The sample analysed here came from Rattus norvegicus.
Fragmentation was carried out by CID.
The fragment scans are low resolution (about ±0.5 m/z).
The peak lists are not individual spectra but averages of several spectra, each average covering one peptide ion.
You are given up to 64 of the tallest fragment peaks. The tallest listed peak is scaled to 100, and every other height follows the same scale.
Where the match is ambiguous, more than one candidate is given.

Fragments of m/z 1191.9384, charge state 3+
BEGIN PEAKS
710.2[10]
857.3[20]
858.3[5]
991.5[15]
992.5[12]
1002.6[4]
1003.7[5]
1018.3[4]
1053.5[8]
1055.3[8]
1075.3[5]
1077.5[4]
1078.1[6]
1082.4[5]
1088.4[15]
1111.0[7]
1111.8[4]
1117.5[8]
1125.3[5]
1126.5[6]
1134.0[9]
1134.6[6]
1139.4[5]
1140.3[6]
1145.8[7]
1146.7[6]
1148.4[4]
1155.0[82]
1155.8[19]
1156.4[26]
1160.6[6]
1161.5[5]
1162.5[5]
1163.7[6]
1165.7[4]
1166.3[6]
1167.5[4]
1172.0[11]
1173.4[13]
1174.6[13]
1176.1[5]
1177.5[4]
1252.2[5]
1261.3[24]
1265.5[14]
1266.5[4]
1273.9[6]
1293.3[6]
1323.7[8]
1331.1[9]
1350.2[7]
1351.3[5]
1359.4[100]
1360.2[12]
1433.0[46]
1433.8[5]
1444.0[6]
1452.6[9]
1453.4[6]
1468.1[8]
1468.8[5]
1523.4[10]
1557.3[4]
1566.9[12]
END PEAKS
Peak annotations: 1359.4 y26(2+); 1155.0 y22(2+) or y33(3+); 1433.0 y27(2+); 1261.3 y24(2+); 857.3 b8; 1088.4 y31(3+); 1265.5 b12; 1566.9 b30(2+); 710.2 b7; 1523.4 b29(2+); 1117.5 y32(3+) or y21-H2O(2+); 1468.1 y28(2+); 1053.5 b10; 1126.5 y21(2+); 858.3 b8 13C; 1266.5 b12 13C
Best hit: Q[Gln->pyro-Glu]LSPTEAFPVLVGDMDNSGSLNAQVIHQLSPGLR (prob. 90%)
Modified residues: cyclisation to pyroglutamate on Q1
Theoretical neutral mass: 3572.7933 Da
Cleavages seen: 9 of 33
Source protein: Mitochondrial import receptor subunit TOM40 homolog (Tomm40, Q75Q40)
Protein positions: 140-173
Order not shown by the fragments: Q1-S3, P4-E6, P9-V10, L11-V12, D14-L29, P31-R34